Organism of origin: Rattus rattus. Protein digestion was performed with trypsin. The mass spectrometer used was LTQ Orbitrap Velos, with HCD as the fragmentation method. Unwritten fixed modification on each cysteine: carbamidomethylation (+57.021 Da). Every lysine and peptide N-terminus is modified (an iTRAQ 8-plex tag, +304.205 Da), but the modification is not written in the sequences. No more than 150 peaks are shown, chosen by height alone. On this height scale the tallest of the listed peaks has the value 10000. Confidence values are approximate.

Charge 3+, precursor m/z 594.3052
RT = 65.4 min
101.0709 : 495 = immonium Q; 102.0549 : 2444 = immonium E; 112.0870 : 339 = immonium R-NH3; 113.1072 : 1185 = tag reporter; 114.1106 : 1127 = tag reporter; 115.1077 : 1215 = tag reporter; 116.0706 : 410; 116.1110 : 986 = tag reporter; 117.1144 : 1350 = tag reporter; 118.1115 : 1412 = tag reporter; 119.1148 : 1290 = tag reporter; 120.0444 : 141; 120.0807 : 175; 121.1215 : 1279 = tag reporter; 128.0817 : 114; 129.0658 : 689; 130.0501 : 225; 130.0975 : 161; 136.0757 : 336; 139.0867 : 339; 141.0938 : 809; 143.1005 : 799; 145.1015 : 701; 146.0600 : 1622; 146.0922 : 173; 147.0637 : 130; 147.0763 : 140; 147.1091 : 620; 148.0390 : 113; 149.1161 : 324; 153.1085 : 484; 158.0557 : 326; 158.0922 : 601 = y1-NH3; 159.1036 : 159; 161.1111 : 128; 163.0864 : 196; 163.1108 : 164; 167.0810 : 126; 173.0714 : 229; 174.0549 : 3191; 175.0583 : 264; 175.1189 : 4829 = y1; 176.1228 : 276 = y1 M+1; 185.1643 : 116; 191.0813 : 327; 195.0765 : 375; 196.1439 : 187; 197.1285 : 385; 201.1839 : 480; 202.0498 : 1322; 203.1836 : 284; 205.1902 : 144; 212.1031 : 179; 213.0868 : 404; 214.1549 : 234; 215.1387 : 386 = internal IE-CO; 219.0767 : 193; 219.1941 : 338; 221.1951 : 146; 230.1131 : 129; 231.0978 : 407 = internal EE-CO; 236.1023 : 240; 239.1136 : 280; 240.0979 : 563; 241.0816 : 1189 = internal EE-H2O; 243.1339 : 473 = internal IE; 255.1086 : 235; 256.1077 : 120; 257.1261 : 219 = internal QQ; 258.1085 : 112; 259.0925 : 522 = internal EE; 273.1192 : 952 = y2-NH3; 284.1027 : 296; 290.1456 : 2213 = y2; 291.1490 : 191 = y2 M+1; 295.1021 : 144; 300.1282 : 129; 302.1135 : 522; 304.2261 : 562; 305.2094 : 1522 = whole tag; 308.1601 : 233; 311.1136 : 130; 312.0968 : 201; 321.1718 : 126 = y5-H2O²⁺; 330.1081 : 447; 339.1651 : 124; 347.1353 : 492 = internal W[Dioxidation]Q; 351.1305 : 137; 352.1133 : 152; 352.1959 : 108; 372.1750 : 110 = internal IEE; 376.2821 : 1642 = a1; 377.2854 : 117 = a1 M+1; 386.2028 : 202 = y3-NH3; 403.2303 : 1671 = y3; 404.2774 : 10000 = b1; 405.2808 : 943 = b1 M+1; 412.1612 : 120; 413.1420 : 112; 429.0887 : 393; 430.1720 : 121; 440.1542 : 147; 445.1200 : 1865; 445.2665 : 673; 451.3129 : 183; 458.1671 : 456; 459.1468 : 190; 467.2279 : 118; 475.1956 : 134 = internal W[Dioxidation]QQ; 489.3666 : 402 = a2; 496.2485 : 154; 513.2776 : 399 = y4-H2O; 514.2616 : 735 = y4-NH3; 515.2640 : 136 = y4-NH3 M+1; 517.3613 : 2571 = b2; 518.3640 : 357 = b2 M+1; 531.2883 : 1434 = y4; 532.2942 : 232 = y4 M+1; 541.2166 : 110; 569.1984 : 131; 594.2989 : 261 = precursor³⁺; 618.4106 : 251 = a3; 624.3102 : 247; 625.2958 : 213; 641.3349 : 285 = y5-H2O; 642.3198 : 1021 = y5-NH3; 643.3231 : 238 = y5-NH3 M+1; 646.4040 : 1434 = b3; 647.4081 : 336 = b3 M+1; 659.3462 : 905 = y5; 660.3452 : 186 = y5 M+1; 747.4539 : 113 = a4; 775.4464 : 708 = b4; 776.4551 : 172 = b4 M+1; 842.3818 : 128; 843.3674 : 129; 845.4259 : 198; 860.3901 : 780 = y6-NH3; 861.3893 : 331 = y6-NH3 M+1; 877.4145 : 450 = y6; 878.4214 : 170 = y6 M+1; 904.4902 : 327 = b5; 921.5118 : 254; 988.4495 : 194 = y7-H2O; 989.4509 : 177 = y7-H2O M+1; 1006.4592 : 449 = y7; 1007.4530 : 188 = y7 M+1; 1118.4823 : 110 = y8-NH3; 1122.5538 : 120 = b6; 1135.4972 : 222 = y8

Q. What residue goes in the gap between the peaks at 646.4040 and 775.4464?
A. The gap equals 129.0424 and corresponds to glutamate (E), which has a residue mass of 129.0426.

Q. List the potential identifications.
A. VIEEEW[Dioxidation]QQIDR
P(correct): 90%